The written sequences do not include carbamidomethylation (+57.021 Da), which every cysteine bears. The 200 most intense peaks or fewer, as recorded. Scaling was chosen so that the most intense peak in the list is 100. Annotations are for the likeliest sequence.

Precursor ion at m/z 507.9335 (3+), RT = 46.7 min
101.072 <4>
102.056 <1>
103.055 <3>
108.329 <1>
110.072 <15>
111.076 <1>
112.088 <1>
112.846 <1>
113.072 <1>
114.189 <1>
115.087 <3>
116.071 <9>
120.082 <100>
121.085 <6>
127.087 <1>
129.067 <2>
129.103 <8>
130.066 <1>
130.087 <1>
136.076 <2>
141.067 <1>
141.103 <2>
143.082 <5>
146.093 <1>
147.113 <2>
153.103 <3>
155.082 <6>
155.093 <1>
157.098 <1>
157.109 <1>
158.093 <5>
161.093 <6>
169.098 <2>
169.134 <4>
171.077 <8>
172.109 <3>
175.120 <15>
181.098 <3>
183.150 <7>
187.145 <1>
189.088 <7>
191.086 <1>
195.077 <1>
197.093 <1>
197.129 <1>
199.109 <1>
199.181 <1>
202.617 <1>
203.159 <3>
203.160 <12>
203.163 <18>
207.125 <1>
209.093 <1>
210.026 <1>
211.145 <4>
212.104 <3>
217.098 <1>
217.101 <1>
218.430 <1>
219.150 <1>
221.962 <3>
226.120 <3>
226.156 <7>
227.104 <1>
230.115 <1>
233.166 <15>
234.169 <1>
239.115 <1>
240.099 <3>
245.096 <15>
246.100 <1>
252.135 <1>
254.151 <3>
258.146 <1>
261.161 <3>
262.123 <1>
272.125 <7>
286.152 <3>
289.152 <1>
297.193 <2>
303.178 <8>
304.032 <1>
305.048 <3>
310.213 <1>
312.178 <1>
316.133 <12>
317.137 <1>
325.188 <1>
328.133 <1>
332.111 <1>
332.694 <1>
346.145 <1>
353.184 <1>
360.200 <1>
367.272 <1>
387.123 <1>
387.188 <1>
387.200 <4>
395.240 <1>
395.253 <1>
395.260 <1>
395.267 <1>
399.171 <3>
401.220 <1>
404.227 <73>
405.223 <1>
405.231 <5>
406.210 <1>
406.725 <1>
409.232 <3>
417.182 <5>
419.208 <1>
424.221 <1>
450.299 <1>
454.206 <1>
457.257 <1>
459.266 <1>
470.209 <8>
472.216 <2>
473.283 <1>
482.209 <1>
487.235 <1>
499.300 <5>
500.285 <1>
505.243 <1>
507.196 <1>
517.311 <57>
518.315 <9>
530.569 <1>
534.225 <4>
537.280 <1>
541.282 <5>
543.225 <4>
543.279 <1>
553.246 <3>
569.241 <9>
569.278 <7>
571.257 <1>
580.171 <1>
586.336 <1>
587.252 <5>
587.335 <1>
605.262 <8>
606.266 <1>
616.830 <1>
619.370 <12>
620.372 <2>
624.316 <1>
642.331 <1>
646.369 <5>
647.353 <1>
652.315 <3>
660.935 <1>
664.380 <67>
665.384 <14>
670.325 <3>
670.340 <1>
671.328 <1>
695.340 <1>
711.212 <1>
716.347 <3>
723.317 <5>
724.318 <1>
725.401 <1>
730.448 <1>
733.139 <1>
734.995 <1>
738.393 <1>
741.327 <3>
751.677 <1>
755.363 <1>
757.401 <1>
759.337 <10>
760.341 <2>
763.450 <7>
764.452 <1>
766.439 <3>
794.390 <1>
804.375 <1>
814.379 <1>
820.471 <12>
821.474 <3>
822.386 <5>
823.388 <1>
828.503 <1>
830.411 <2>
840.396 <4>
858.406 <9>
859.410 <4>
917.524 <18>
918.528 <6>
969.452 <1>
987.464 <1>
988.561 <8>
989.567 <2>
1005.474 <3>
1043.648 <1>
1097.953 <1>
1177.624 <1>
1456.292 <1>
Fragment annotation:
- y1, 175.120
- y2, 303.178
- y3, 404.227
- y3^2, 202.617
- y4, 517.311
- y5, 664.380
- y5^2, 332.694
- y6, 763.450
- y7, 820.471
- y8, 917.524
- y8^2, 459.266
- y9, 988.561
- y11^2, 616.830
- b2, 189.088
- b4, 387.188
- b5, 534.225
- b6, 605.262
- b8, 759.337
- b9, 858.406
- b10, 1005.474
- y1-H2O, 157.109
- y1-NH3, 158.093
- y2-NH3, 286.152
- y3-NH3, 387.200
- y4-H2O, 499.300
- y4-NH3, 500.285
- y5-H2O, 646.369
- y5-NH3, 647.353
- b2-H2O, 171.077
- b3-H2O, 272.125
- b6-H2O, 587.252
- b8-CH4SO, 695.340
- b8-H2O, 741.327
- b9-H2O, 840.396
- b10-H2O, 987.464
- a2, 161.093
- a9, 830.411
- internal PG-CO, 127.087
- internal GV-CO, 129.103
- internal AP-CO, 141.103
- internal PG, 155.082
- internal GV, 157.098
- internal AP, 169.098
- internal TP-H2O, 181.098
- internal TP, 199.109
- internal TQ-H2O, 212.104
- internal PM[+15.9949]-CO, 217.101
- internal APG, 226.120
- internal TQ, 230.115
- internal FL-CO, 233.166
- internal PM[+15.9949], 245.096
- internal PGV, 254.151
- internal FL, 261.161
- internal PM[+15.9949]A, 316.133
- internal APGV, 325.188
- internal TPM[+15.9949]-H2O, 328.133
- internal TPM[+15.9949], 346.145
- internal PGVF, 401.220
- internal TPM[+15.9949]A, 417.182
- internal PM[+15.9949]APG, 470.209
- internal PM[+15.9949]APGV, 569.278
- Q immonium, 101.072
- R-NH3 immonium, 112.088
- F immonium, 120.082
- F immonium iso1, 121.085
- internal FL-CO iso1, 234.169
- internal PM[+15.9949] iso1, 246.100
- internal PM[+15.9949]A iso1, 317.137
- y3 iso1, 405.231
- y4 iso1, 518.315
- b6 iso1, 606.266
- y5 iso1, 665.384
- b8 iso1, 760.341
- y6 iso1, 764.452
- y7 iso1, 821.474
- b9 iso1, 859.410
- y8 iso1, 918.528
- y9 iso1, 989.567
Interpretation: STTPM[+15.9949]APGVFLTQR
Certainty: near certain
Theoretical neutral mass: 1520.7657 Da
Mass error: +8.5 ppm
Intensity explained: 72%
Backbone bonds with an ion: 12 of 13
Observed mass: 1520.779 Da

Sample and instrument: Sample origin: Homo sapiens. Sample details: strain: U2OS; material: cells; method: Q Exactive HF; fraction: F3. Proteins were digested with trypsin. Fragmentation by HCD.